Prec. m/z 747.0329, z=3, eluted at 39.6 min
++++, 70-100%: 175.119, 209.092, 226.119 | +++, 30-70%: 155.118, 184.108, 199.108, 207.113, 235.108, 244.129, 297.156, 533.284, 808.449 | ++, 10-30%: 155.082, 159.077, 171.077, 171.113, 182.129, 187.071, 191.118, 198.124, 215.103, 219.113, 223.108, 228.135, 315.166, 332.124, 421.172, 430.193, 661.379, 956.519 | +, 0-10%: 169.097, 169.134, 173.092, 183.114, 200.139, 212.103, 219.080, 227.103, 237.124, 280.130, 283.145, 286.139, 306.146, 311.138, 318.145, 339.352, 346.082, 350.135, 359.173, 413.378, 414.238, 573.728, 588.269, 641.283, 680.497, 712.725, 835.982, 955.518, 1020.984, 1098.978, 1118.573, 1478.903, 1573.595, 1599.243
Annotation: 175.119 = y1 | 226.119 = b2-H2O | 227.103 = b2-NH3 | 244.129 = b2 | 286.139 = internal AVD | 297.156 = b3-H2O | 306.146 = internal SFA | 315.166 = b3 | 332.124 = internal DSF-H2O | 350.135 = internal DSF | 359.173 = internal PNF | 421.172 = internal ADSF | 430.193 = b4 | 533.284 = y4 | 661.379 = y5 | 808.449 = y6 | 955.518 = y7 | 1118.573 = y8
Peptide call: DKADSFAVDATYFFKPNFR, 99%
Molecular formula: C105H147N25O30; Theoretical neutral mass: 2238.0746 Da; Explained intensity: 42%; Cleavages seen: 9 of 18; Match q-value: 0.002; Observed mass: 2238.077 Da; Order not fixed by the main ion series: D1-K2, S5-T11, P16-F18

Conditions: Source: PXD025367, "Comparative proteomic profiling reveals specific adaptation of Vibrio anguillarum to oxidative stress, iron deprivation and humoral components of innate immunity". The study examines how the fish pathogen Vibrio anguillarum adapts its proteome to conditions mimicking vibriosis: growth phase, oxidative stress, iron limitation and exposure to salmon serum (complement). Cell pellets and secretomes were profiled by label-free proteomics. Recorded for this sample: organism: Vibrio anguillarum. The proteins underwent trypsin digestion. Spectra from Q Exactive, fragmentation method HCD.